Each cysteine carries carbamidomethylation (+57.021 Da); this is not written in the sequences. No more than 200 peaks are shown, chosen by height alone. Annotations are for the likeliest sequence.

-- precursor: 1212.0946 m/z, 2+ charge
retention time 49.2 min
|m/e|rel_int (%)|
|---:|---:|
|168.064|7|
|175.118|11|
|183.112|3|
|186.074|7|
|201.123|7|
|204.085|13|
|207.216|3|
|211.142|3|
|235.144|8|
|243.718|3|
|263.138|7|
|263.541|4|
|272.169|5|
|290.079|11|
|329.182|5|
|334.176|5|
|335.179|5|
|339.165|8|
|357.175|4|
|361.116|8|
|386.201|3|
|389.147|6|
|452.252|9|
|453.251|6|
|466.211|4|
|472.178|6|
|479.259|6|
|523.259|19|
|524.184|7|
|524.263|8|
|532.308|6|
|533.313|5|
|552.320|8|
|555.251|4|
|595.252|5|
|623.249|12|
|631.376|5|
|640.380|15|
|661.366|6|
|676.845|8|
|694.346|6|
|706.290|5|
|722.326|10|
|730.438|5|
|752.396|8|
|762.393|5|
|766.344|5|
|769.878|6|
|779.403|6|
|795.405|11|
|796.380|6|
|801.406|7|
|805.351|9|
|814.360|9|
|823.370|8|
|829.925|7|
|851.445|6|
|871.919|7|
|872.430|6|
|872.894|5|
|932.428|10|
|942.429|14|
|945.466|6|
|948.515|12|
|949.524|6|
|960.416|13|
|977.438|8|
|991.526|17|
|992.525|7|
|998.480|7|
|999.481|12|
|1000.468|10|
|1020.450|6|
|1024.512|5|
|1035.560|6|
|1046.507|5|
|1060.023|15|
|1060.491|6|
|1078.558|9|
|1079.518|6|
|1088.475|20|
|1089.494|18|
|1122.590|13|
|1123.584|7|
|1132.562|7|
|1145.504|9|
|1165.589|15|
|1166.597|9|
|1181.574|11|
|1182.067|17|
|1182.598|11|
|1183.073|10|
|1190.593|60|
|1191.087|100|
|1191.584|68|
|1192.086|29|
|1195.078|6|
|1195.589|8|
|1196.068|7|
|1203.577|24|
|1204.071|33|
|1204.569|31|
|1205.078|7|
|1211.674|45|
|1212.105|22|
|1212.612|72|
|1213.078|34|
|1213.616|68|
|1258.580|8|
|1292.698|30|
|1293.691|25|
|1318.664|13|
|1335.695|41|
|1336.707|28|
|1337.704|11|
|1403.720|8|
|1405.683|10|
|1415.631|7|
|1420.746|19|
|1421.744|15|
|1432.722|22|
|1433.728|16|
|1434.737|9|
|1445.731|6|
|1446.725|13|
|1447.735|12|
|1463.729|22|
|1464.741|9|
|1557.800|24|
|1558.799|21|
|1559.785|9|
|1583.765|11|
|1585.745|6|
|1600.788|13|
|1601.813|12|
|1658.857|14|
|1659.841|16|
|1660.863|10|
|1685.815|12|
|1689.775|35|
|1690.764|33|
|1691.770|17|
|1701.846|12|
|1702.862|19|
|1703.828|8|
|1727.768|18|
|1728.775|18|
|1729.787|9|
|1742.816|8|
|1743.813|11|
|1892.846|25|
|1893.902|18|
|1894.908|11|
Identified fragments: 175.118 is y1; 523.259 is y4; 795.405 is y6; 991.526 is y8; 1078.558 is y9; 1165.589 is y10; 1335.695 is y12; 1701.846 is y15; 263.138 is b2; 334.176 is b3; 623.249 is b5; 823.370 is b7; 960.416 is b8; 1088.475 is b9; 1145.504 is b10; 1258.580 is b11; 1318.664 is y12-NH3; 1445.731 is y13-H2O; 1446.725 is y13-NH3; 1583.765 is y14-NH3; 805.351 is b7-H2O; 1415.631 is b13-NH3; 235.144 is a2; 595.252 is a5; 932.428 is a8; 1203.577 is precursor-NH3++; 361.116 is int. ACE; 386.201 is int. QGLS; 389.147 is int. CEV; 524.263 is y4 13C; 992.525 is y8 13C; 1166.597 is y10 13C; 1204.071 is precursor-NH3++ 13C; 1204.569 is precursor-NH3++ 13C2; 1205.078 is precursor-NH3++ 13C3; 1336.707 is y12 13C; 1337.704 is y12 13C2; 1447.735 is y13-NH3 13C; 1702.862 is y15 13C
Likeliest peptide: VYACEVTHQGLSSPVTK(carb)SFNR (85%)
Modifications: carbamylation on K17; Calculated monoisotopic mass: 2422.1699 Da; Mass error: +1.9 ppm; Explained intensity: 24%; Residues the ladder does not order: V1-Y2, C4-E5, P14-V15, T16-K17, S18-N20

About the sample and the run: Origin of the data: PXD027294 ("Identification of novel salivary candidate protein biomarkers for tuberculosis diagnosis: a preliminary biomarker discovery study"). Taxonomy: Homo sapiens. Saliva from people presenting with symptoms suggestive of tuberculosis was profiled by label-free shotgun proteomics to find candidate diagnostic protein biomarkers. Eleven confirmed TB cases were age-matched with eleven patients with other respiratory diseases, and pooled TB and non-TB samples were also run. Sample details: material: saliva. Digestion enzyme: trypsin. Fragment spectra were generated by HCD and measured on Q Exactive.